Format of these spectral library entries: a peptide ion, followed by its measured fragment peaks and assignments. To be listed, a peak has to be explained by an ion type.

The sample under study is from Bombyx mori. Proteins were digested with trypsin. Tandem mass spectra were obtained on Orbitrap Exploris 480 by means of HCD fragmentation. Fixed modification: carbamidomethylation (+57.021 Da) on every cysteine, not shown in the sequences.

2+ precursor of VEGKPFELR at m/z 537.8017
(120.08 11) F immonium; (158.09 2) y1-NH3; (175.12 18) y1; (186.12 37) int(GK); (201.12 34) a2; (217.13 2) int(PF-CO);
(229.12 10) b2; (245.13 3) int(PF); (286.14 3) b3; (288.20 15) y2; (297.16 5) int(EGK-H2O); (315.17 3) int(EGK);
(331.19 9) y5²⁺; (374.17 5) int(PFE); (417.25 2) y3; (423.75 3) y7²⁺; (479.26 8) y8-H2O²⁺; (488.27 5) y8²⁺;
(564.32 4) y4; (644.34 6) y5-NH3; (661.37 100) y5; (789.47 2) y6; (846.49 31) y7; (975.53 8) y8
Chance of being right: 0.99